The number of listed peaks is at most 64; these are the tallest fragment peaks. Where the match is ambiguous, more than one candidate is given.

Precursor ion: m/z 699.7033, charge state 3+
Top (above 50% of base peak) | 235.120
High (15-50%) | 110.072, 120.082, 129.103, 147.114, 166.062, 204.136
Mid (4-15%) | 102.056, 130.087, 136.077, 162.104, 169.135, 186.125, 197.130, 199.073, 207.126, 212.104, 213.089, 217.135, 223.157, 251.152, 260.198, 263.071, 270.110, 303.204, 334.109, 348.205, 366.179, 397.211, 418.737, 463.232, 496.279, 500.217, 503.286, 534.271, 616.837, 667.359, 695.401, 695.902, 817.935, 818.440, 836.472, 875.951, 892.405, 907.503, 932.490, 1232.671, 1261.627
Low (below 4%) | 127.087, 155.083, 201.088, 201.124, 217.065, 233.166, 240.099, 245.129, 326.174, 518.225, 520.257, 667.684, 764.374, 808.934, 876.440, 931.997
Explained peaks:
- y1 +K, 147.114
- y2 +G, 204.136
- y3 +V, 303.204
- y5 +AE, 503.286
- y8 +HPV, 836.472
- y8 2+, 418.737
- y9 +A, 907.503
- y12 +PDL, 1232.671
- y12 2+, 616.837
- y13 2+ +T, 667.359
- y16 2+ +GPF, 817.935
- y18 2+ +IN(deam), 931.997
- b2 +PH, 235.120
- b3 +I, 348.205
- b4 +N(deam), 463.232
- b5 +G, 520.257
- b7 +PF, 764.374
- b12, 1261.627
- y1-H2O, 129.103
- y1-NH3, 130.087
- y2-H2O, 186.125
- y16-H2O 2+, 808.934
- a2, 207.126
- int(GP-CO), 127.087
- int(GP), 155.083
- int(PV-CO), 169.135
- int(PV), 197.130
- int(AE), 201.088
- int(PD), 213.089
- int(PF-CO), 217.135
- int(HI-CO), 223.157
- int(PF), 245.129
- int(HI), 251.152
- int(N(deam)GP), 270.110
- int(PDL), 326.174
- int(HIN(deam)), 366.179
- int(PDLA), 397.211
- int(PVAEV), 496.279
- int(PDLAH), 534.271
- imm(E), 102.056
- imm(H), 110.072
- imm(F), 120.082
- y16 2+ isotope, 818.440
Candidate peptides:
  PHIN(deam)GPFTPDLAHPVAEVGK (prob. 99%)
Modifications: deamidation on N4; Precursor mass error: +9.0 ppm; Bonds covered: 12 of 19; Protein's organism: Homo sapiens; Order not shown by the fragments: P1-H2, P6-F7, P9-L11, H13-V15, A16-E17

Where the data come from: Origin (species): Homo sapiens. Sample details: method: Q Exactive, LC-MS/MS. Digest: trypsin. Fragmentation mode: HCD.